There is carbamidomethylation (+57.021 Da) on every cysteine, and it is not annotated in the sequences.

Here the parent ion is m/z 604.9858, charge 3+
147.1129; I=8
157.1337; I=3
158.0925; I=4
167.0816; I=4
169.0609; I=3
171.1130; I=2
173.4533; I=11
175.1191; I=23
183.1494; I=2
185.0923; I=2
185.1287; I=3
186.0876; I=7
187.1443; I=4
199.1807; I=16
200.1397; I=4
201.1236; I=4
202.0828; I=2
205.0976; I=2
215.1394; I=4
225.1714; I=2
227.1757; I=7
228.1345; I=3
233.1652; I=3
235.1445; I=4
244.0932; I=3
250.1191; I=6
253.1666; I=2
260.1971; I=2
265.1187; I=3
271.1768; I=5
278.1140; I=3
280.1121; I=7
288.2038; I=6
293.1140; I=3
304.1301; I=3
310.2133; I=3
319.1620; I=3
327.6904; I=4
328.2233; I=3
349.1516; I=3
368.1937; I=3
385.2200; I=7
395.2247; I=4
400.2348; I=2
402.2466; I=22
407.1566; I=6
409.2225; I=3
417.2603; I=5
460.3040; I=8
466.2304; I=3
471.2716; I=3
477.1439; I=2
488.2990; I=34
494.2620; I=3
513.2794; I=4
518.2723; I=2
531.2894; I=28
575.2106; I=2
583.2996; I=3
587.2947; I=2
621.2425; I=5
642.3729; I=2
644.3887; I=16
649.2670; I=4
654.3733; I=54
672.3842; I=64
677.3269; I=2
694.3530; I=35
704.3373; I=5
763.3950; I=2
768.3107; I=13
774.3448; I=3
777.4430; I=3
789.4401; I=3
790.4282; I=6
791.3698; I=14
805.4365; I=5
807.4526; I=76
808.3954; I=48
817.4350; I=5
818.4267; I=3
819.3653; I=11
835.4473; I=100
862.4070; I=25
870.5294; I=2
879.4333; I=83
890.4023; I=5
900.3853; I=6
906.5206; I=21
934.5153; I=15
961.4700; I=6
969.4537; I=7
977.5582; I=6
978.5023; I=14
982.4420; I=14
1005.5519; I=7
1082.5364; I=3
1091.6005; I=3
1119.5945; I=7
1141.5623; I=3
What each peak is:
m/z 175.1191: y1+
m/z 288.2038: y2+
m/z 402.2466: y3+
m/z 531.2894: y4+
m/z 694.3530: y5+
m/z 808.3954: y6+
m/z 879.4333: y7+
m/z 978.5023: y8+
m/z 1141.5623: y9+
m/z 417.2603: b3+
m/z 488.2990: b4+
m/z 672.3842: b6+
m/z 835.4473: b7+
m/z 934.5153: b8+
m/z 1005.5519: b9+
m/z 1119.5945: b10+
m/z 158.0925: y1-NH3+
m/z 271.1768: y2-NH3+
m/z 385.2200: y3-NH3+
m/z 513.2794: y4-H2O+
m/z 677.3269: y5-NH3+
m/z 791.3698: y6-NH3+
m/z 862.4070: y7-NH3+
m/z 961.4700: y8-NH3+
m/z 253.1666: b2-NH3+
m/z 400.2348: b3-NH3+
m/z 471.2716: b4-NH3+
m/z 654.3733: b6-H2O+
m/z 327.6904: b6-H2O++
m/z 817.4350: b7-H2O+
m/z 818.4267: b7-NH3+
m/z 409.2225: b7-H2O++
m/z 460.3040: a4+
m/z 644.3887: a6+
m/z 807.4526: a7+
m/z 906.5206: a8+
m/z 977.5582: a9+
m/z 1091.6005: a10+
m/z 167.0816: internal PS-H2O
m/z 171.1130: internal VA
m/z 185.0923: internal PS
m/z 186.0876: internal AN
m/z 200.1397: internal NL-CO
m/z 228.1345: internal NL
m/z 244.0932: internal EN
m/z 250.1191: internal NY-CO
m/z 265.1187: internal YE-CO
m/z 278.1140: internal NY
m/z 293.1140: internal YE
m/z 349.1516: internal ANY
m/z 407.1566: internal NYE
Call: RLFAPSYVANYENLR 99%
Modified residues: none
Monoisotopic mass: 1811.9319 Da
Mass error: +2.0 ppm
Matched intensity: 78%
Bonds covered: 11 of 14
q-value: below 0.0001
Protein match: Outer membrane autotransporter barrel domain protein (HMPREF0397_0489, D5RBA4)
Residues: 590-604
Taxon: Fusobacterium nucleatum
Precursor neutral mass: 1811.936 Da
Order taken from the database: R1-F3, P5-S6
Likely co-fragmented peptide: KLGAMMLFGDK/2 at m/z 605.82, with y1+ 147.1129, y3+ 319.1620, y4+ 466.2304, y9+ 969.4537, y10+ 1082.5364

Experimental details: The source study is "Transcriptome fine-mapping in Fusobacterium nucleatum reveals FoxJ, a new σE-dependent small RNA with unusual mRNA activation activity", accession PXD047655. The sample derives from Fusobacterium nucleatum subsp. nucleatum ATCC 23726. Sample conditions: strain: ATCC 23726; material: cells; genome: NZ_CP028109.1. Cleaved with trypsin. Mass spectrometer: Orbitrap Fusion. Fragmentation method: HCD.